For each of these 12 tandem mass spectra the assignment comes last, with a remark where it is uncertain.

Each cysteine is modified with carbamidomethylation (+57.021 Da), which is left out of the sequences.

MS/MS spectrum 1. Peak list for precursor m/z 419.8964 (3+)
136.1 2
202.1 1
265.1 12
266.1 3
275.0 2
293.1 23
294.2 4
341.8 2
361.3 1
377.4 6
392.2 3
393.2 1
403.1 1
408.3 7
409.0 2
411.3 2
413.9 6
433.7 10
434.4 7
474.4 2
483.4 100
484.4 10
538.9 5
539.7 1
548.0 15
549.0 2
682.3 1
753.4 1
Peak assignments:
* 361.3 = y2
* 474.4 = y3
* 377.4 = y6++
* 433.7 = y7++
* 483.4 = y8++
* 548.0 = y9++
* 293.1 = b2
* 392.2 = b3
* 538.9 = y9-H2O++
* 265.1 = a2
* 413.9 = p-H2O+++
Top candidate: YEVLAAHLWR (secure, 99%)
Molecular formula: C60H88N16O14
Calculated mass: 1256.6666 Da
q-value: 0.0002

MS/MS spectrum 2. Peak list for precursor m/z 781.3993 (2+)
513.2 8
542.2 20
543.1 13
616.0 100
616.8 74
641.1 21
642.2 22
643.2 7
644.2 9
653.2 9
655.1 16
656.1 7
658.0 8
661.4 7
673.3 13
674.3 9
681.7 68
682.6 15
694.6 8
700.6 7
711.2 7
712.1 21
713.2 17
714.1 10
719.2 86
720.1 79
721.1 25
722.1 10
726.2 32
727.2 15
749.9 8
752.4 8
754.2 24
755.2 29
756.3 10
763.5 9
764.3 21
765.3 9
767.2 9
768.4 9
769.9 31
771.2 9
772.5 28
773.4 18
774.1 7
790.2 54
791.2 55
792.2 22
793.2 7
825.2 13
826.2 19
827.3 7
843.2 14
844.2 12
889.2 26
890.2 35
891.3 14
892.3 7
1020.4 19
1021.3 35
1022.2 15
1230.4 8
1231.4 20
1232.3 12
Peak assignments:
* 719.2 = y6
* 790.2 = y7
* 889.2 = y8
* 1020.4 = y9
* 1230.4 = y11
* 616.0 = y11++
* 681.7 = y12++
* 542.2 = b5
* 673.3 = b6
* 843.2 = b8
* 655.1 = b6-H2O
* 754.2 = b7-H2O
* 656.1 = b6-H2O isotope
Top candidate: ISMPIMVAPTAM[Oxidation]QR (probable, 90%)
Molecular formula: C66H116N18O19S3
Calculated mass: 1560.7826 Da
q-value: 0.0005

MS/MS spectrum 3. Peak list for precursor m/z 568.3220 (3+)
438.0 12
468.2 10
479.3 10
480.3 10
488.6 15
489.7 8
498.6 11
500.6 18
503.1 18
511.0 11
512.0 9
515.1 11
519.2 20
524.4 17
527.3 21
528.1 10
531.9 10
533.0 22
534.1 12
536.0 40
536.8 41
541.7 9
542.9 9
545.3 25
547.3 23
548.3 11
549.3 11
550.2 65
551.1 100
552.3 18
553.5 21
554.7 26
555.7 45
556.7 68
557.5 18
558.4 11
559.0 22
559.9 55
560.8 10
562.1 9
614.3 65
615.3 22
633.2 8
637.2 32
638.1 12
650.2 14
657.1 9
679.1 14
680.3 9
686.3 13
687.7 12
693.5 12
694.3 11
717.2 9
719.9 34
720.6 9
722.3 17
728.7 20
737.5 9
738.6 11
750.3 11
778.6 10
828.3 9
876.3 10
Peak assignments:
* 614.3 = y6
* 527.3 = y11++
* 650.2 = b6
* 545.3 = b11++
* 615.3 = y6 isotope
Top candidate: VFNFAAGPATLPASVLK (probable, 90%)
Molecular formula: C81H127N19O21
Calculated mass: 1701.9454 Da
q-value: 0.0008

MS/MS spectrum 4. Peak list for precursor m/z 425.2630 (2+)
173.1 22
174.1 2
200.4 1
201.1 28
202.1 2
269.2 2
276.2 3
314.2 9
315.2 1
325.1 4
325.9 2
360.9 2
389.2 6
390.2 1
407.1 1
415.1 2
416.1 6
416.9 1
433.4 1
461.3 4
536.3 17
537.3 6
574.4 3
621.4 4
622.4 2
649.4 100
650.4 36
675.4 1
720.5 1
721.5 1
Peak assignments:
* 276.2 = y2
* 389.2 = y3
* 536.3 = y4
* 649.4 = y5
* 325.1 = y5++
* 201.1 = b2
* 314.2 = b3
* 461.3 = b4
* 574.4 = b5
* 675.4 = b6
* 173.1 = a2
* 390.2 = y3 isotope
* 537.3 = y4 isotope
* 650.4 = y5 isotope
Top candidate: TVLFLTR (secure, 99%)
Molecular formula: C40H68N10O10
Calculated mass: 848.5120 Da
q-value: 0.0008

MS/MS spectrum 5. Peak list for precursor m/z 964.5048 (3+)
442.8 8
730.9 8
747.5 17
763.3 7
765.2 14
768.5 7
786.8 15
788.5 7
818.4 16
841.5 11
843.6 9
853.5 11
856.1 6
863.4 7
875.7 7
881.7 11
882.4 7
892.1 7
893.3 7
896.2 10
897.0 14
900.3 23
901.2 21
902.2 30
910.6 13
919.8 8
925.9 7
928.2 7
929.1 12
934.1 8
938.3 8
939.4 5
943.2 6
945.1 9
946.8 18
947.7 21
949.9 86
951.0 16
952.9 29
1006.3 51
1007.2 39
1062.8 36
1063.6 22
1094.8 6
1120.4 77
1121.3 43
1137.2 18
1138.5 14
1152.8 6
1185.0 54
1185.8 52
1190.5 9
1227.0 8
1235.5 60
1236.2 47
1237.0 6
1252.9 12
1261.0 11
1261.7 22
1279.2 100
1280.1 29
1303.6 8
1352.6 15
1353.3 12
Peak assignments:
* 788.5 = y8
* 786.8 = y16++
* 900.3 = y18++
* 949.9 = y19++
* 1006.3 = y20++
* 1062.8 = y21++
* 1120.4 = y22++
* 1185.0 = y23++
* 1235.5 = y24++
* 1352.6 = y26++
* 768.5 = b7
* 863.4 = b8-H2O
* 1190.5 = b11-NH3
* 1303.6 = b12-NH3
Top candidate: TSFSTEDLLVNLIAVANSIDSNKPSGAK (probable, 90%)
Molecular formula: C125H207N33O45
Calculated mass: 2890.4924 Da
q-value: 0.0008

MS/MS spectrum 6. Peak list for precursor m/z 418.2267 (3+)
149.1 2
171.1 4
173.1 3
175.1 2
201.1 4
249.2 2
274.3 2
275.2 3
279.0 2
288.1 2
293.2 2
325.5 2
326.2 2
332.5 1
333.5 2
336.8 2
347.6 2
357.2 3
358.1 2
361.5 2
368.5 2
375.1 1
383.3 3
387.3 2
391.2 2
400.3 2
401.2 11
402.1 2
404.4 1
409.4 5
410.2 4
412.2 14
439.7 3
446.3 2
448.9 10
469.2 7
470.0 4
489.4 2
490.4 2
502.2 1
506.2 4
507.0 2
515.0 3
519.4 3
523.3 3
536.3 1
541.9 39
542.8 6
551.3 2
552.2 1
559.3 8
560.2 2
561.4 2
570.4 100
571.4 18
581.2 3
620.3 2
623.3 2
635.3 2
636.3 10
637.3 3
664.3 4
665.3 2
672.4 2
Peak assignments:
* 559.3 = y5
* 336.8 = y6++
* 448.9 = y8++
* 506.2 = y9++
* 541.9 = y10++
* 570.4 = y11++
* 171.1 = b2
* 357.2 = b4
* 581.2 = b6
* 412.2 = p-H2O+++
* 560.2 = y5 isotope
Top candidate: IGADSHLGDVIR (secure, 99%)
Molecular formula: C53H89N17O18
Calculated mass: 1251.6571 Da
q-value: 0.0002

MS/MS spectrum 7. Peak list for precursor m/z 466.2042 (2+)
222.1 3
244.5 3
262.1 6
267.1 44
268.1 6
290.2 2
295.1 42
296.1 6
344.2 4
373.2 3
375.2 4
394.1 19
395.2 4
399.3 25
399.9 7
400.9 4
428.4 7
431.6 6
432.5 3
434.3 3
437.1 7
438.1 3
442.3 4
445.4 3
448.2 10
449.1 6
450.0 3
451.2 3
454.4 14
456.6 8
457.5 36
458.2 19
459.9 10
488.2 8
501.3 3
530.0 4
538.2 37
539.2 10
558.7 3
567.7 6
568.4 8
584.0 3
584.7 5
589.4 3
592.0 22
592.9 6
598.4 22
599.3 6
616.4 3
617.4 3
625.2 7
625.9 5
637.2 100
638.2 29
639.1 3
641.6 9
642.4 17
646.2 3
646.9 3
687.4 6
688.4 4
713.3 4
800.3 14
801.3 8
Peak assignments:
* 290.2 = y2
* 437.1 = y3
* 538.2 = y4
* 637.2 = y5
* 800.3 = y6
* 295.1 = b2
* 394.1 = b3
* 642.4 = b5
* 267.1 = a2
* 457.5 = p-H2O++
* 395.2 = b3 isotope
* 539.2 = y4 isotope
* 638.2 = y5 isotope
* 801.3 = y6 isotope
Top candidate: MYVTM[Oxidation]DR (secure, 99%)
Molecular formula: C38H62N10O13S2
Calculated mass: 930.3939 Da
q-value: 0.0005

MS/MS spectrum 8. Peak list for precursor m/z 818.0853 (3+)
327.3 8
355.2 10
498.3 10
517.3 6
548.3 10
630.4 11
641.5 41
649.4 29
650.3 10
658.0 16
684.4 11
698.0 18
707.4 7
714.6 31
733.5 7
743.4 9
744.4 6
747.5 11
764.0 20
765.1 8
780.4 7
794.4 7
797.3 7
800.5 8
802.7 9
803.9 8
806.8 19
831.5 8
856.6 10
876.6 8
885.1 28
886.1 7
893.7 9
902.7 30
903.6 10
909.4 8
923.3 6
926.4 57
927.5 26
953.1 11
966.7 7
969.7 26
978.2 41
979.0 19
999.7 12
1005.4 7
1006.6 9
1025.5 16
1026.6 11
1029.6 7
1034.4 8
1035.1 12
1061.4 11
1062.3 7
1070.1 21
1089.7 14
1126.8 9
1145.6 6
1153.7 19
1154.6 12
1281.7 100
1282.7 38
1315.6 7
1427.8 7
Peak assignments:
* 548.3 = y5
* 649.4 = y6
* 926.4 = y8
* 1025.5 = y9
* 747.5 = y13++
* 885.1 = y15++
* 978.2 = y16++
* 1034.4 = y17++
* 1070.1 = y18++
* 1126.8 = y19++
* 498.3 = b5
* 684.4 = b6
* 831.5 = b7
* 658.0 = b11++
* 1427.8 = b12
* 714.6 = b12++
* 764.0 = b13++
* 902.7 = b15++
* 953.1 = b16++
* 1153.7 = b20++
* 794.4 = y7-H2O
* 909.4 = y8-NH3
* 893.7 = b15-H2O++
* 650.3 = y6 isotope
* 927.5 = y8 isotope
* 1026.6 = y9 isotope
Top candidate: AEIALWFKPEELVNYTSNAEK (secure, 99%)
Molecular formula: C113H170N26O35
Calculated mass: 2451.2322 Da
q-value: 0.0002

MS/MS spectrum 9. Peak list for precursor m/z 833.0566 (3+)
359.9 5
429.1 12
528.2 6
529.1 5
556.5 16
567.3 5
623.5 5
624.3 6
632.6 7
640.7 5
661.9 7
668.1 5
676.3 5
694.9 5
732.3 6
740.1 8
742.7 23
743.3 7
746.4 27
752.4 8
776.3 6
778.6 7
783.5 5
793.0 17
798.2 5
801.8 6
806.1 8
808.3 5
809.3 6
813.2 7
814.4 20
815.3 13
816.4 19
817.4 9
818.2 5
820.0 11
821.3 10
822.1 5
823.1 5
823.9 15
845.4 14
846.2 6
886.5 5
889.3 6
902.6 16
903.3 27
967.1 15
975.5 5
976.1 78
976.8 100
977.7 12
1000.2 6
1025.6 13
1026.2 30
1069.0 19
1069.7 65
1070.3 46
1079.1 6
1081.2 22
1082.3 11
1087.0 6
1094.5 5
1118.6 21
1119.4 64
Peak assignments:
* 845.4 = y15++
* 903.3 = y16++
* 976.8 = y17++
* 1026.2 = y18++
* 1069.7 = y19++
* 1094.5 = y9-H2O
* 429.1 = b4-H2O
* 1119.4 = y20++ or b20++
Top candidate: FLVSVFDGGM[Oxidation]GCVPVHEPYENK (probable, 90%)
Molecular formula: C112H165N27O34S2
Calculated mass: 2496.1454 Da
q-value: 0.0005

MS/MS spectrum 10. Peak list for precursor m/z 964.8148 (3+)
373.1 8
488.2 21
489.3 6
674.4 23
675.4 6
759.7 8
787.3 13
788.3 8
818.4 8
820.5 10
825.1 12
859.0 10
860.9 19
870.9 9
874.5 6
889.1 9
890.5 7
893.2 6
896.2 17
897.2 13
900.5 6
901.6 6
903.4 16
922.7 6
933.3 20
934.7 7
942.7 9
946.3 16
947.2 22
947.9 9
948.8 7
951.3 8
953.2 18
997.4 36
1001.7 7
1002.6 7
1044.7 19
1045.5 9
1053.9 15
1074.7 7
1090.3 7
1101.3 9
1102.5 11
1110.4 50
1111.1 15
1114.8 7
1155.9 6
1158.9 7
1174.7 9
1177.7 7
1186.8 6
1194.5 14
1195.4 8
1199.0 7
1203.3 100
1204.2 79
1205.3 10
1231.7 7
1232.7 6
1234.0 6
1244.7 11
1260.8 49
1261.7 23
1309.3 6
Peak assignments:
* 373.1 = y3
* 488.2 = y4
* 674.4 = y5
* 787.3 = y6
* 900.5 = y7
* 1001.7 = y8
* 1102.5 = y9
* 1244.7 = y11
* 825.1 = b15++
* 860.9 = b16++
* 896.2 = b17++
* 946.3 = b18++
* 997.4 = b19++
* 1053.9 = b20++
* 1203.3 = b22++
* 1260.8 = b23++
* 1309.3 = b24++
* 1110.4 = y20++ or b21++
* 489.3 = y4 isotope
* 675.4 = y5 isotope
Top candidate: RPASNM[Oxidation]DPYVVASMIAATTILWDPEK (uncertain, 60%); alternatively RPASNMDPYVVASM[Oxidation]IAATTILWDPEK (outside chance, 25%)
Localization is not certain.

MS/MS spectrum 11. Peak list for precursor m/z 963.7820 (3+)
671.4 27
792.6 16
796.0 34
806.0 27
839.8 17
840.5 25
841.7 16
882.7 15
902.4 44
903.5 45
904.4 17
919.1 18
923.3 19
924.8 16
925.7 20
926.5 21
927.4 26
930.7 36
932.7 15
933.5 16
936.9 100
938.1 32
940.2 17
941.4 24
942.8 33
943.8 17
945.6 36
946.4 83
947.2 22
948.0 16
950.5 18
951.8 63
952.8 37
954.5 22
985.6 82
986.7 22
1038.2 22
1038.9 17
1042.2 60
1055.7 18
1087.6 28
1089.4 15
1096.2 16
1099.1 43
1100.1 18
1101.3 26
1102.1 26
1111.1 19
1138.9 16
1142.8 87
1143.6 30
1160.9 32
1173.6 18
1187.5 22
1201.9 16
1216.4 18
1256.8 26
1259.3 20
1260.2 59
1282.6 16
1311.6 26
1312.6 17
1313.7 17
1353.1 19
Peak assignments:
* 671.4 = y5
* 1087.6 = y8
* 1311.6 = y10
* 806.0 = y13++
* 936.9 = y15++
* 985.6 = y16++
* 1042.2 = y17++
* 1099.1 = y18++
* 1142.8 = y19++
* 1216.4 = y20++
* 1353.1 = y22++
* 954.5 = y7-H2O
* 1312.6 = y10 isotope
Top candidate: QGWSM[Oxidation]SNLPYVVTVSHDWDYFSVR (secure, 99%)
Molecular formula: C132H185N33O39S
Calculated mass: 2888.3228 Da
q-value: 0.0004

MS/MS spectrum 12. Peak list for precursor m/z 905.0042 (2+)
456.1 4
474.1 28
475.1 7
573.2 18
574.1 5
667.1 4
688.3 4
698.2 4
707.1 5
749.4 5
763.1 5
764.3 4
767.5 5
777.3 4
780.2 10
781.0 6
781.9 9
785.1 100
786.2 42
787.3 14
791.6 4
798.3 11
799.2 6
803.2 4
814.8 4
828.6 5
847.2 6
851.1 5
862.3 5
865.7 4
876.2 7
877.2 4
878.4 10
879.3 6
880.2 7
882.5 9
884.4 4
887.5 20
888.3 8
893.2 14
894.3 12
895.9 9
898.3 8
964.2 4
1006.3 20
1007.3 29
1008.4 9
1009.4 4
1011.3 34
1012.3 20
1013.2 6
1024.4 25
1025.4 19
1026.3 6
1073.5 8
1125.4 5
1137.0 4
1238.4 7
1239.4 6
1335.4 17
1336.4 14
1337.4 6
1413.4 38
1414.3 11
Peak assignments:
* 474.1 = y4
* 573.2 = y5
* 688.3 = y6
* 785.1 = y7
* 898.3 = y8
* 1011.3 = y9
* 1238.4 = y11
* 798.3 = b7
* 1024.4 = b9
* 1335.4 = b12
* 456.1 = y4-H2O
* 880.2 = y8-H2O
* 667.1 = b6-H2O
* 780.2 = b7-H2O
* 893.2 = b8-H2O
* 1006.3 = b9-H2O
* 1007.3 = b9-NH3
* 895.9 = p-H2O++
* 475.1 = y4 isotope
* 574.1 = y5 isotope
* 781.0 = b7-H2O isotope
* 786.2 = y7 isotope
* 799.2 = b7 isotope
* 1008.4 = b9-NH3 isotope
* 1012.3 = y9 isotope
* 1025.4 = b9 isotope
* 1239.4 = y11 isotope
* 1336.4 = b12 isotope
Top candidate: LTVEQNIILPDVPTEK (probable, 90%)
Molecular formula: C81H137N19O27
Calculated mass: 1807.9931 Da
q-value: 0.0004

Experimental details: The biological source of the sample is Ceratopteris richardii. Digested with trypsin. Recorded on Orbitrap Fusion. MS2 resolution: low (0.5 m/z tolerance).